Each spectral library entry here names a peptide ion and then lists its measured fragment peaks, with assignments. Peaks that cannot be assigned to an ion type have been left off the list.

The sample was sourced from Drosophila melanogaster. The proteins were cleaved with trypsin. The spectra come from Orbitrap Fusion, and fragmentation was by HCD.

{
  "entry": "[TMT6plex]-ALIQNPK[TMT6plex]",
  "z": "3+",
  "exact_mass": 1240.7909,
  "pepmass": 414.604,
  "ions": [[230.170, 488, "cleaved tag"], [237.168, 197, "y2++"], [243.108, 16, "internal QN"], [273.212, 172, "a1"], [301.207, 797, "b1"], [359.249, 19, "y1-NH3"], [376.275, 661, "y1"], [386.296, 299, "a2"], [455.317, 14, "y2-H2O"], [473.328, 999, "y2"], [499.380, 153, "a3"], [527.375, 638, "b3"], [569.361, 14, "y3-H2O"], [570.344, 26, "y3-NH3"], [587.371, 62, "y3"], [627.439, 45, "a4"], [655.434, 166, "b4"], [698.403, 17, "y4-NH3"], [769.476, 16, "b5"]]
}
Reliability: 90%

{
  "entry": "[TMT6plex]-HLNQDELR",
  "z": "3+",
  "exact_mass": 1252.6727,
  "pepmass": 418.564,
  "ions": [[158.092, 96, "y1-NH3"], [175.119, 292, "y1"], [184.118, 127, "b1++"], [217.082, 18, "internal DE-CO"], [227.066, 23, "internal DE-H2O"], [230.170, 592, "cleaved tag"], [243.108, 14, "internal NQ"], [244.092, 16, "internal QD"], [245.076, 43, "internal DE"], [271.176, 72, "y2-NH3"], [288.202, 308, "y2"], [297.681, 78, "b3++"], [321.663, 17, "y5-H2O++"], [339.234, 317, "a1"], [353.197, 14, "b4-NH3++"], [355.124, 16, "internal QDE-H2O"], [367.228, 999, "b1"], [373.134, 18, "internal QDE"], [399.234, 95, "y3-H2O"], [452.318, 34, "a2"], [480.313, 133, "b2"], [515.245, 19, "y4-NH3"], [532.272, 128, "y4"], [566.361, 16, "a3"], [594.356, 67, "b3"], [642.320, 28, "y5-H2O"], [643.304, 139, "y5-NH3"], [660.331, 80, "y5"], [757.347, 41, "y6-NH3"], [774.374, 58, "y6"]]
}
Reliability: 99%

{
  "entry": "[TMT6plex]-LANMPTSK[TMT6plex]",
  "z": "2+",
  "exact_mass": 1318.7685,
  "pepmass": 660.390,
  "ions": [[230.170, 999, "cleaved tag"], [315.258, 256, "a1"], [343.253, 402, "b1"], [376.275, 205, "y1"], [386.295, 61, "a2"], [414.290, 285, "b2"], [463.306, 177, "y2"], [500.338, 85, "a3"], [528.333, 654, "b3"], [564.354, 80, "y3"], [643.397, 33, "y4-H2O"], [651.384, 37, "prec-H2O++"], [651.876, 153, "prec-NH3++"], [792.447, 212, "y5"], [857.474, 45, "b6"], [889.463, 30, "y6-NH3"], [906.490, 184, "y6"], [944.506, 41, "b7"], [977.526, 302, "y7"]]
}
Reliability: 98%

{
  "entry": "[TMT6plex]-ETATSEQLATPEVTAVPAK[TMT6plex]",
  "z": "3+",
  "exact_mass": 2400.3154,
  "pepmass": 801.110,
  "ions": [[173.092, 36, "internal TA"], [199.107, 61, "internal TP"], [227.102, 183, "internal PE"], [230.169, 328, "cleaved tag"], [326.170, 105, "internal PEV"], [328.149, 32, "internal TPE"], [359.212, 34, "b1"], [376.274, 280, "y1"], [427.217, 40, "internal TPEV"], [447.311, 77, "y2"], [498.254, 65, "internal PEVTA"], [531.296, 76, "b3"], [544.364, 999, "y3"], [632.344, 158, "b4"], [643.432, 197, "y4"], [701.365, 58, "b5-H2O"], [714.469, 72, "y5"], [719.375, 98, "b5"], [815.516, 89, "y6"], [820.423, 27, "a6"], [848.417, 175, "b6"], [914.583, 29, "y7"], [948.480, 46, "a7"], [976.475, 390, "b7"], [1061.562, 28, "a8"], [1089.559, 173, "b8"], [1140.678, 66, "y9"], [1160.596, 166, "b9"], [1243.633, 41, "b10-H2O"], [1261.643, 131, "b10"]]
}
Reliability: 99%

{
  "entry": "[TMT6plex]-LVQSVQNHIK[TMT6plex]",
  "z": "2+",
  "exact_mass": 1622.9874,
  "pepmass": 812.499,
  "ions": [[230.170, 999, "cleaved tag"], [315.259, 347, "a1"], [343.253, 737, "b1"], [376.275, 781, "y1"], [380.167, 39, "internal QNH"], [414.327, 112, "a2"], [442.322, 487, "b2"], [489.359, 493, "y2"], [542.385, 70, "a3"], [568.324, 64, "b8++"], [570.380, 387, "b3"], [626.418, 359, "y3"], [629.417, 77, "a4"], [639.402, 72, "b4-H2O"], [657.412, 397, "b4"], [723.434, 57, "y4-NH3"], [728.486, 109, "a5"], [738.470, 77, "b5-H2O"], [740.461, 251, "y4"], [756.481, 274, "b5"], [803.494, 66, "prec-H2O++"], [803.988, 208, "prec-NH3++"], [851.492, 103, "y5-NH3"], [856.544, 49, "a6"], [868.519, 187, "y5"], [884.539, 302, "b6"], [967.587, 109, "y6"], [970.587, 56, "a7"], [998.582, 400, "b7"], [1054.619, 211, "y7"], [1107.646, 128, "a8"], [1118.614, 35, "b8-NH3"], [1135.640, 296, "b8"], [1164.667, 32, "y8-H2O"], [1165.651, 106, "y8-NH3"], [1182.677, 139, "y8"], [1248.724, 88, "b9"], [1281.746, 160, "y9"]]
}
Reliability: 99%